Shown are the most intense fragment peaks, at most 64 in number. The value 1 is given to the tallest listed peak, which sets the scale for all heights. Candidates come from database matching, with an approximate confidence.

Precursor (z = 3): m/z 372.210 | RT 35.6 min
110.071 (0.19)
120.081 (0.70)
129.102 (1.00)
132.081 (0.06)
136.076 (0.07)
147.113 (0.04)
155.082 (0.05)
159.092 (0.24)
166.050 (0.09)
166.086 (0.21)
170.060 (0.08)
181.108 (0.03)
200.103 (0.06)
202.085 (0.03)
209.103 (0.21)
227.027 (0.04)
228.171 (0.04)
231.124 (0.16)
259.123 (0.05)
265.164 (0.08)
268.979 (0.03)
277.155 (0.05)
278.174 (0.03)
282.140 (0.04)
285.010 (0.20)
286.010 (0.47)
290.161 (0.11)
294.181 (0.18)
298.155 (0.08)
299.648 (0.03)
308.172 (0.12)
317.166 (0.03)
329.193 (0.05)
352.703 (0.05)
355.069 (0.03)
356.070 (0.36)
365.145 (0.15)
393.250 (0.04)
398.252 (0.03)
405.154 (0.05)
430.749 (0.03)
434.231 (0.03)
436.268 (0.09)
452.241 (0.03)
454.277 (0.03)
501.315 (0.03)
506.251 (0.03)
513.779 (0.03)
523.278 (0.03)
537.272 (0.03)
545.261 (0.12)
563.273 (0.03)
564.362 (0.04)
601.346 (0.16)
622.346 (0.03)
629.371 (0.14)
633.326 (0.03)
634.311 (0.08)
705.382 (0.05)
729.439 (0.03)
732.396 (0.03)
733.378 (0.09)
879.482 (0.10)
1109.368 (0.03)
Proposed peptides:
* AQWKHAVKF (very high)
Modified residues: none; Molecular formula: C54H79N15O11; Calculated monoisotopic mass: 1113.6083 Da; Bonds covered: 6 of 8; From protein: DmX-like protein 2 (DMXL2, Q8TDJ6); Residues: 1272-1280; Protein's organism: Homo sapiens; Measured neutral mass: 1113.608 Da; Residues the ladder does not order: A1-Q2, H5-A6
Interpreted peaks:
| m/z | ion |
|---|---|
| 110.07 | imm. H |
| 120.08 | imm. F |
| 159.09 | imm. W |
| 166.09 | y1 |
| 200.10 | b2 |
| 277.16 | y2-NH3 |
| 294.18 | y2 |
| 308.17 | internal HAV |
| 317.17 | b5-H2O(2+) |
| 393.25 | y3 |
| 436.27 | internal KHAV |
| 452.24 | internal WKH |
| 513.78 | y8-NH3(2+) |
| 523.28 | internal WKHA |
| 601.35 | y5 |
| 633.33 | b5-H2O |
| 634.31 | b5-NH3 |
| 729.44 | y6 |

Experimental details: Sample origin: Homo sapiens. Sample conditions: material: lung tumor tissue; clinical group: non-small cell lung carcinoma; extract: MHC class I immunoprecipitation (W6/32), eluted peptides. These peptides were analyzed without prior protease digestion. Measurements were performed with orbitrap as the instrument.